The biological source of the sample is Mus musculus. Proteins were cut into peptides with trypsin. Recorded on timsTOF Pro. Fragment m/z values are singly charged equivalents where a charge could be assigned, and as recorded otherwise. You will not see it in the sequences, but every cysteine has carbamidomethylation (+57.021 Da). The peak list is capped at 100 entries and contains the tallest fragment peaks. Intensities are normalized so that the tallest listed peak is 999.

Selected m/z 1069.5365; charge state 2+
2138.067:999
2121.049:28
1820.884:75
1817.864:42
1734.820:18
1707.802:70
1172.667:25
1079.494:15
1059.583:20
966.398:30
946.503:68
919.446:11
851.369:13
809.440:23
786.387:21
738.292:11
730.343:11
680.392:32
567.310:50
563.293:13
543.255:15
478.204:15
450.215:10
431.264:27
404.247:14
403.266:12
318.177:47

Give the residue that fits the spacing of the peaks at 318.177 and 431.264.
A residue mass of 113.084, that of leucine or isoleucine (L/I), matches the observed gap of 113.087.

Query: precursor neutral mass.
First m/z − 1.00728, then × 2: 2137.058 Da.

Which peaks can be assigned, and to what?
2138.067: prec, 1820.884: y15, 1707.802: y14, 946.503: y8, 567.310: y5, 318.177: b3, 1817.864: b15-H2O, 680.392: y6, 966.398: b8, 431.264: b4, 1172.667: y10, 809.440: y7, 786.387: b13 2+, 1059.583: y9, 1734.820: b14, 543.255: internal-HEIY, 1079.494: b9, 404.247: y4, 851.369: b7, 403.266: a4

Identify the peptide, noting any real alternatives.
FGIICMEDLIHEIYTVGK
Reliability: confident

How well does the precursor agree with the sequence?
Calculated m/z 1069.5367 implies an error of -0.2 ppm.

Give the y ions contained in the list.
y4, y5, y6, y7, y8, y9, y10, y14 and y15.

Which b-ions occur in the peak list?
b3, b4, b7, b8, b9, b13 and b14.

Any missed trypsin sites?
None were missed.